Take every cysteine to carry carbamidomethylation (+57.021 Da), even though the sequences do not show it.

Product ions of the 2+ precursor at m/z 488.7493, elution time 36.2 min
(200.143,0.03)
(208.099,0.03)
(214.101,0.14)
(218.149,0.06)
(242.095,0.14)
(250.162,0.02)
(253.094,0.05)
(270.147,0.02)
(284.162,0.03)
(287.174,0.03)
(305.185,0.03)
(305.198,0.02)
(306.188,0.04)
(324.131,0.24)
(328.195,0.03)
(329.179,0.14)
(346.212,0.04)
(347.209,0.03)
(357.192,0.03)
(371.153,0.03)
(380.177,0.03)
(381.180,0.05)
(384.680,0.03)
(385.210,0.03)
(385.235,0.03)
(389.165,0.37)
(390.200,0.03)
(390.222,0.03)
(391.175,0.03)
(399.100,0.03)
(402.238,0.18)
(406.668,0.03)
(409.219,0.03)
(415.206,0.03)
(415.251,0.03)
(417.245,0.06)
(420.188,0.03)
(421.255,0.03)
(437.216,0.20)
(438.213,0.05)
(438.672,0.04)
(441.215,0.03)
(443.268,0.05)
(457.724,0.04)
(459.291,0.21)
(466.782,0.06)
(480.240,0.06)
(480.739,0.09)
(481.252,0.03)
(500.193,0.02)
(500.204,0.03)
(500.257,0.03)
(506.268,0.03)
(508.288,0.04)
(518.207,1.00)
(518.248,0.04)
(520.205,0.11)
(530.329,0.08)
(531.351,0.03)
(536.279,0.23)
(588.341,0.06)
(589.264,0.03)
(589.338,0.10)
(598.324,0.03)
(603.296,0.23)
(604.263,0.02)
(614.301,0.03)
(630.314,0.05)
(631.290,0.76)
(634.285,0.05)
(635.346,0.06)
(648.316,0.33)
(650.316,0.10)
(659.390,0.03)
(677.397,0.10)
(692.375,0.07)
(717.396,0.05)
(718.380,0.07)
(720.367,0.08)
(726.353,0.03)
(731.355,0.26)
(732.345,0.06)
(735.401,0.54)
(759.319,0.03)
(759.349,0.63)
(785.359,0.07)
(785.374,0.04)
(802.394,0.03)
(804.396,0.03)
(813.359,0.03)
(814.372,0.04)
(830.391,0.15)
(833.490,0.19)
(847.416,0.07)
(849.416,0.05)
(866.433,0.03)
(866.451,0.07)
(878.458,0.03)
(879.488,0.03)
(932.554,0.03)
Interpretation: not identified

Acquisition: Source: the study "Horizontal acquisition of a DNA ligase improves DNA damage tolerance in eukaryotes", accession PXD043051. The biological material was derived from Adineta vaga. Recorded for this sample: material: whole animal soluble protein extract. Digestion protease: trypsin. Instrument | timsTOF Pro.